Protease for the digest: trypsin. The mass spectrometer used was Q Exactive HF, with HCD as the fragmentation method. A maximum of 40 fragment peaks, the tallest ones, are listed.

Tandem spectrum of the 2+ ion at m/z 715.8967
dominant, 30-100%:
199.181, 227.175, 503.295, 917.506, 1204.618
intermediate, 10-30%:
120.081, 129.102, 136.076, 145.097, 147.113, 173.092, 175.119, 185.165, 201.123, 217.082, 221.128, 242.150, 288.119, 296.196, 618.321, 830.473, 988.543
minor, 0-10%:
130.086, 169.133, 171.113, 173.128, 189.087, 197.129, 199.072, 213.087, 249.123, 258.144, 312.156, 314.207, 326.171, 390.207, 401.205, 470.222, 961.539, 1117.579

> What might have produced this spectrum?
LISEASLVDLNTR (very strong, 99%)

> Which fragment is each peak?
173.13	int(IS-CO)
175.12	y1
189.09	int(SE-CO)
199.07	int(SE-H2O)
199.18	a2
201.12	int(IS)
217.08	int(SE)
227.18	b2
288.12	int(SEA)
296.20	b3-H2O
314.21	b3
390.21	y3
401.21	int(ISEA)
503.30	y4
618.32	y5
830.47	y7
917.51	y8
988.54	y9
1117.58	y10
1204.62	y11

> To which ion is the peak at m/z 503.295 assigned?
mz=503.295; ion=y4; description=the last 4 residues (LNTR), charge 1+